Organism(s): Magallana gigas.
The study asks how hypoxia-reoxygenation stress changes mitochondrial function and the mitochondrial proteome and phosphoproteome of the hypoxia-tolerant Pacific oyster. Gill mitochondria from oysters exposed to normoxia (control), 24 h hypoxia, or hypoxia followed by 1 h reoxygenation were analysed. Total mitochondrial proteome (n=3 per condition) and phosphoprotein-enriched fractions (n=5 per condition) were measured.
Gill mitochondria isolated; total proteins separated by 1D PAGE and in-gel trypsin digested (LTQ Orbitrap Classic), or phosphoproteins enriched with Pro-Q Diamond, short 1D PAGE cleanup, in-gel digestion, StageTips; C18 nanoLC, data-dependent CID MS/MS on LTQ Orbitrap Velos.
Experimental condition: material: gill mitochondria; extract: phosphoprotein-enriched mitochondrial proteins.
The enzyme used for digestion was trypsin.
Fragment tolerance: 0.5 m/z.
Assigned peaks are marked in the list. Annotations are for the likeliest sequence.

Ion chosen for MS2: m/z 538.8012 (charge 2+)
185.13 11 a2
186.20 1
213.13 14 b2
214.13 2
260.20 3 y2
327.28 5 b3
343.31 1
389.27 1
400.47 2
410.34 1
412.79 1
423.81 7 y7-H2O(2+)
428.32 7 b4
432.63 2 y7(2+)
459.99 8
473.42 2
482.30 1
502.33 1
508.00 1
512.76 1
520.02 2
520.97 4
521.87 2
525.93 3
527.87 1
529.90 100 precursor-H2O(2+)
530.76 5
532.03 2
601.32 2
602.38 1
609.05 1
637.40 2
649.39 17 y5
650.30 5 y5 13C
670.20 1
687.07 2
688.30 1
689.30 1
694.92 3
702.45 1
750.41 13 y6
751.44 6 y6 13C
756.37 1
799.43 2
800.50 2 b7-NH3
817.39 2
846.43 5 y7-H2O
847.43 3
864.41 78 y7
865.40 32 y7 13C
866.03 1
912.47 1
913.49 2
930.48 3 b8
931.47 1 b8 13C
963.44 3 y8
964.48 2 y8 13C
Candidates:
  IVNTPYEIK (confidence 99%)
Modifications: none; Mass error: -3.3 ppm; Matched intensity: 82%; Bonds covered: 6 of 8; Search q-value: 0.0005; Protein match: Transmembrane 9 superfamily member (A0A8W8J331); Species: Magallana gigas; Measured neutral mass: 1075.588 Da